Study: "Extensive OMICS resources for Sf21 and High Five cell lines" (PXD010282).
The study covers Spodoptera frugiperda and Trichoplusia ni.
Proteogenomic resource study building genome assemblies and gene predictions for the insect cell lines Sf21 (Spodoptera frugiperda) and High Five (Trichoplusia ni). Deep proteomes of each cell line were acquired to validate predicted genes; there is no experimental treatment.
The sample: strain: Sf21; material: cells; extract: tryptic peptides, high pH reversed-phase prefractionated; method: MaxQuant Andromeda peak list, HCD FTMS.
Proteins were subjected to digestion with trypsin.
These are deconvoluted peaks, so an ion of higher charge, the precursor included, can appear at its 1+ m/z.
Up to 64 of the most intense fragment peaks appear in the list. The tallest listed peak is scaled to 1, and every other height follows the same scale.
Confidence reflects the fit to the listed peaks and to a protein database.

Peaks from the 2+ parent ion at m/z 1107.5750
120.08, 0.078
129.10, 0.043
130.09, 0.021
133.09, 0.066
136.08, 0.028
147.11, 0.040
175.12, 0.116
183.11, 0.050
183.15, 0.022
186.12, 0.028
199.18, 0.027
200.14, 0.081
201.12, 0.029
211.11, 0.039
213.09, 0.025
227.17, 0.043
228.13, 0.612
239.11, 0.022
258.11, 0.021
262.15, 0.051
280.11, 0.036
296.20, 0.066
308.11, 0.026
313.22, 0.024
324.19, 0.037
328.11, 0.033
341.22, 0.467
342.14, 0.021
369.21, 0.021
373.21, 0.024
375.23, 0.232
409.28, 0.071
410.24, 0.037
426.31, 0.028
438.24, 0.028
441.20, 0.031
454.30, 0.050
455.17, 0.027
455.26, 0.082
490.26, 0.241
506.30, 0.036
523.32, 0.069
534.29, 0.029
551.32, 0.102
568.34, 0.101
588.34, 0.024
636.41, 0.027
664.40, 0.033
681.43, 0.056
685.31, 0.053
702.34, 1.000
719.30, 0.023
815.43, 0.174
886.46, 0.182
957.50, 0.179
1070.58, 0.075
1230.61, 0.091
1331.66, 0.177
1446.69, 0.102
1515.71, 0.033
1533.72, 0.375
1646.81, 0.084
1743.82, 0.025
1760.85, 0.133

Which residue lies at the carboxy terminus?
The residue is arginine (R).

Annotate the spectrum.
y1 at 175.12, y2 at 262.15, y3 at 375.23, y4 at 490.26, y6 at 702.34, y7 at 815.43, y8 at 886.46, y9 at 957.50, y10 at 1070.58, y11 at 1230.61, y12 at 1331.66, y13 at 1446.69, y14 at 1533.72, y15 at 1646.81, y16 at 1760.85, b2 at 228.13, b3 at 341.22, b4 at 454.30, b5 at 568.34, b6 at 681.43, y6-NH3 at 685.31, y14-H2O at 1515.71, y16-NH3 at 1743.82, b2-NH3 at 211.11, b3-NH3 at 324.19, b5-NH3 at 551.32, b6-NH3 at 664.40, a2 at 200.14, a3 at 313.22, a4 at 426.31, internal-IS-H2O at 183.11, internal-LL-CO at 199.18, internal-IS at 201.12, internal-PD at 213.09, internal-LL at 227.17, internal-PDD at 328.11, internal-IPDD at 441.20, internal-NLLN at 455.26

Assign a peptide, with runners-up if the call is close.
INLLNISDTC(+57.02)LAAIPDDISR 0.99

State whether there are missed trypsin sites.
None present.

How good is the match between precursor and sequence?
Calculation gives m/z 1107.5754, hence an error of -0.3 ppm.